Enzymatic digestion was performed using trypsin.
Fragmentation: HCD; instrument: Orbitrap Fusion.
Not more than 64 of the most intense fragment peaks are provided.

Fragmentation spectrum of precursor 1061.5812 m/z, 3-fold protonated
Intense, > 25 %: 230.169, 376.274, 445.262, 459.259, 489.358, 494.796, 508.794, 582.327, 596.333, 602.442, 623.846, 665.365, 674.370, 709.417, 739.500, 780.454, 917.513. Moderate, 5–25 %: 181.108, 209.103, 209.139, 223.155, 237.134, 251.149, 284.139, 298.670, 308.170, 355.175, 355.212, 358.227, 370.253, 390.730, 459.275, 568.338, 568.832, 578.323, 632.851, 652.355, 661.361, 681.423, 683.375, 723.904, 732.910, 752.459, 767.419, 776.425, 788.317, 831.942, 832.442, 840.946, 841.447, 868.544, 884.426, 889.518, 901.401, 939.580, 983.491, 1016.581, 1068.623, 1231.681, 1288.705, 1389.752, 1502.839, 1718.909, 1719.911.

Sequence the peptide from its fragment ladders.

Precursor neutral mass is 3181.722 Da (m/z 1061.5812, charge state 3+).

We read the y series from the C-terminus, starting from water plus a proton (19.018):
y1 376.274: +357.256 = K(+229.16)
y2 489.358: +113.084 = L/I
y3 602.442: +113.084 = L/I
y4 739.500: +137.058 = H
y5 868.544: +129.044 = E
y6 939.580: +71.036 = A
y7 1068.623: +129.043 = E
y8 1231.681: +163.058 = Y
y9 1288.705: +57.024 = G
y10 1389.752: +101.047 = T
y11 1502.839: +113.087 = L/I
y13 1718.909: +216.070 = a gap that may be D + T, or E + S (this step gives no order)
Whole peptide (MH+) minus the last y ion: 1463.82 = residues left unassigned

The b ladder begins at 1.007 (a proton) and is read from the N-terminus:
b 358.227: +357.220 = a gap that may be Q, or A + G, after taking off the terminal +229.16 (this step gives no order)
b 459.275: +101.048 = T
b 596.333: +137.058 = H
b 709.417: +113.084 = L/I
b 780.454: +71.037 = A
b 917.513: +137.059 = H
b 1016.581: +99.068 = V

b 1016.581 plus y 1718.909 differs from the neutral mass plus two protons by 448.25 = residues left unassigned

Result: {357.220}THLAHV{448.25}{216.070}LTGYEAEHLLK(+229.16), incomplete where a mass is shown. I and L are not distinguished.

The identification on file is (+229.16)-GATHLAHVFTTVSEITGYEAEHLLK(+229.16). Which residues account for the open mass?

The gap of 357.220 is (+229.16)-GA, calculated 357.222.
The gap of 448.25 is FTTV, calculated 448.232.
The gap of 216.070 is SE, calculated 216.075.
Whole peptide: calculated 3181.718 Da, measured 3181.722.

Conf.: firm
Explained peaks:
ion	m/z
internal AH-CO	181.108
internal AH	209.103
internal HV-CO	209.139
internal HL-CO	223.155
tag ion	230.169
internal HV	237.134
internal HL	251.149
b4++	298.670
internal AHV	308.170
b5++	355.212
b2	358.227
y4++	370.253
y1	376.274
b6++	390.730
b7++	459.259
b3	459.275
y2	489.358
b8++	508.794
a4	568.338
b4-H2O	578.323
b9++	582.327
b4	596.333
y3	602.442
b10-H2O++	623.846
b10++	632.851
b11-H2O++	674.370
a5	681.423
b11++	683.375
b5	709.417
b12-H2O++	723.904
b12++	732.910
y4	739.500
a6	752.459
b13-H2O++	767.419
b13++	776.425
b6	780.454
b14-H2O++	831.942
b14-H2O++ M+1	832.442
b14++	840.946
b14++ M+1	841.447
y5	868.544
a7	889.518
b7	917.513
y6	939.580
b8	1016.581
y7	1068.623
y8	1231.681
y9	1288.705
y10	1389.752
y11	1502.839
y13	1718.909
y13 M+1	1719.911